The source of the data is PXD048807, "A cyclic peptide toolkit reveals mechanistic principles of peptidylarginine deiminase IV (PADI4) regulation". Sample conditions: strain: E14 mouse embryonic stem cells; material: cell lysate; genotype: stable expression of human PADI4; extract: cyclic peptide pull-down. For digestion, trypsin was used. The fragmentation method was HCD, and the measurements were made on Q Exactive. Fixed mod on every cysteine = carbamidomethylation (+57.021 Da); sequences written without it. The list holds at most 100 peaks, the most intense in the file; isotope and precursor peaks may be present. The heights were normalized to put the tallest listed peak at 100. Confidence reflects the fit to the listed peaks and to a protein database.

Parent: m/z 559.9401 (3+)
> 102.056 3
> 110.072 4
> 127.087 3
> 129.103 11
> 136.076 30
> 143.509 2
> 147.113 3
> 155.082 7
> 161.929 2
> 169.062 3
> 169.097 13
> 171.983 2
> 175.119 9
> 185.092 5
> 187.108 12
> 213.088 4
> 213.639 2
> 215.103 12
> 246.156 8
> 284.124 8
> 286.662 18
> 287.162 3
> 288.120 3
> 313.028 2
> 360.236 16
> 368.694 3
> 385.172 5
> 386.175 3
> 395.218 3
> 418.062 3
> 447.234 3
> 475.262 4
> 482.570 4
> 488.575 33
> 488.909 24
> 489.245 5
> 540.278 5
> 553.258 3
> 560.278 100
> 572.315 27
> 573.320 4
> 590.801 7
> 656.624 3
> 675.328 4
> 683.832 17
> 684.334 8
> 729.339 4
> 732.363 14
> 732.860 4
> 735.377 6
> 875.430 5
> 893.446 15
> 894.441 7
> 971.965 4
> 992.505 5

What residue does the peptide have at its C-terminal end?
That is arginine (R).

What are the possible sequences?
1. VDPGETSVGTYPDKGR (prob. 99%)

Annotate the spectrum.
imm E = 102.056 | internal-PG-CO = 127.087 | imm Y = 136.076 | internal-PG = 155.082 | y1 = 175.119 | internal-DP-CO = 185.092 | a2 = 187.108 | internal-DP = 213.088 | b2 = 215.103 | internal-PGE = 284.124 | y5++ = 286.662 | y5++ isotope = 287.162 | internal-GET = 288.120 | y3 = 360.236 | internal-PGET = 385.172 | y4 = 475.262 | y14+++ = 488.575 | y14+++ isotope = 488.909 | y14+++ 2nd isotope = 489.245 | y10++ = 540.278 | y5 = 572.315 | y5 isotope = 573.320 | y11++ = 590.801 | y13++ = 683.832 | y13++ isotope = 684.334 | y14++ = 732.363 | y14++ isotope = 732.860 | y6 = 735.377 | y8-H2O = 875.430 | y8 = 893.446